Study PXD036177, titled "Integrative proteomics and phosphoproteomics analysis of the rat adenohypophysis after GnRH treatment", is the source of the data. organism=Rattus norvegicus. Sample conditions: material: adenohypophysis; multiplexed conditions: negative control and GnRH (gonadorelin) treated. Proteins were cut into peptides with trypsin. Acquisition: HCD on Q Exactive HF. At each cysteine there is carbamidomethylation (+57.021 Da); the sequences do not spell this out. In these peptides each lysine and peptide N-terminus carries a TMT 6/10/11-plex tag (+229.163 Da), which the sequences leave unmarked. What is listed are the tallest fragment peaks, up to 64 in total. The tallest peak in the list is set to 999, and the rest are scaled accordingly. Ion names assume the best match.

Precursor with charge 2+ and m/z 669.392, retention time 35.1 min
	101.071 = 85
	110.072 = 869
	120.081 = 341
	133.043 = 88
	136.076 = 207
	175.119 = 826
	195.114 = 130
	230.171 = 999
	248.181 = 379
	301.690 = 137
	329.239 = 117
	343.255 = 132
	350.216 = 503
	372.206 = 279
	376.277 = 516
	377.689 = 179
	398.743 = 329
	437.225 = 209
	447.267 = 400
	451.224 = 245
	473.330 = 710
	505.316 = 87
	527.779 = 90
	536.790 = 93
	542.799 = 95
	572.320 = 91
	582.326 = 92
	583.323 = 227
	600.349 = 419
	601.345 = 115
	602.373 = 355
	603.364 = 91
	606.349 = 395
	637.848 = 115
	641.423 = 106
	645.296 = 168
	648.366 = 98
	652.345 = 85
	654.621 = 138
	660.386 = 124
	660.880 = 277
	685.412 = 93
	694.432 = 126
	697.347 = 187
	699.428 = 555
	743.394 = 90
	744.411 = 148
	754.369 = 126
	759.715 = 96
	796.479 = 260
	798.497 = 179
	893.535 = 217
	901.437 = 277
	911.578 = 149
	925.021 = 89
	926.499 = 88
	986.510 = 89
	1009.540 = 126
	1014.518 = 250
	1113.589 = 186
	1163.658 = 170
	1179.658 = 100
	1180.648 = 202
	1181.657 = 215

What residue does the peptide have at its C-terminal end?
That is arginine (R).

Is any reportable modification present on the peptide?
No, none to report.

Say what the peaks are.
ion	m/z
y1	175.119
y8	1009.540
b1	329.239
b3	572.320
b4	685.412
b5	798.497
b6	911.578
b8	1163.658
b8++	582.326
parent-H2O++	660.386
parent-NH3++	660.880
H immonium	110.072
tag ion	230.171

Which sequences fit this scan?
VENILLHDR, very high, 99%

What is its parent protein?
AP2-associated protein kinase 1 (Aak1, P0C1X8), residues 179 to 187.

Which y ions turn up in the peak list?
y1 and y8.